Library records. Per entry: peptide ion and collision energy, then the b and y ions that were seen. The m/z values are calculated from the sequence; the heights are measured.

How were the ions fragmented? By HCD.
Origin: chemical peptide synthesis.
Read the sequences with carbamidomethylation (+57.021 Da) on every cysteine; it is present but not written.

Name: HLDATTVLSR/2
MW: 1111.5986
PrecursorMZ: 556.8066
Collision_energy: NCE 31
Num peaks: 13
175.119 18 y1
251.150 60 b2
262.151 2 y2
366.177 9 b3
375.235 4 y3
437.214 4 b4
474.303 4 y4
575.351 5 y5
676.399 8 y6
738.378 2 b7
747.436 22 y7
862.463 100 y8
975.547 40 y9

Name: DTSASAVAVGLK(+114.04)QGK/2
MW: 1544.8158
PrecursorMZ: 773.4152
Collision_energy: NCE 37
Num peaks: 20
147.113 4 y1
204.134 11 y2
217.082 23 b2
304.114 11 b3
332.193 31 y3
375.151 11 b4
462.183 9 b5
533.220 18 b6
574.331 63 y4
632.289 8 b7
687.415 22 y5
703.326 5 b8
744.436 100 y6
843.505 50 y7
914.542 80 y8
1013.610 35 y9
1084.647 17 y10
1171.679 18 y11
1242.716 4 y12
1329.749 3 y13

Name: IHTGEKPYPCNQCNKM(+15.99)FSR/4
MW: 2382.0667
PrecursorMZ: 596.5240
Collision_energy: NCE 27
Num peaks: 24
175.119 2 y1
251.150 62 b2
342.679 4 y5²⁺
352.198 9 b3
409.219 4 y3
463.740 7 b8²⁺
486.541 9 y11³⁺
538.262 5 b5
556.255 9 y4
573.246 5 y13³⁺
592.282 98 b10²⁺
600.766 4 y9²⁺
666.357 4 b6
677.966 11 y16³⁺
680.781 5 y10²⁺
711.649 100 y17³⁺
729.308 61 y11²⁺
757.335 7 y18³⁺
793.348 4 b13²⁺
798.393 2 y6
810.839 7 y12²⁺
859.366 30 y13²⁺
923.413 2 y14²⁺
926.473 2 b8

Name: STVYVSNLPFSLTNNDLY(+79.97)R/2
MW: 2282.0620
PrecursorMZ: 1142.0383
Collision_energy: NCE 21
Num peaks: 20
175.119 3 y1
288.155 3 b3
418.149 4 y2
451.219 12 b4
550.287 11 b5
637.319 3 b6
646.260 4 y4
751.362 5 b7
864.446 63 b8
874.345 9 y6
916.933 5 y15²⁺
975.393 21 y7
998.464 12 y16²⁺
1088.477 5 y8
1108.567 3 b10
1175.509 13 y9
1419.630 100 y11
1532.714 9 y12
1646.757 3 y13
1733.789 10 y14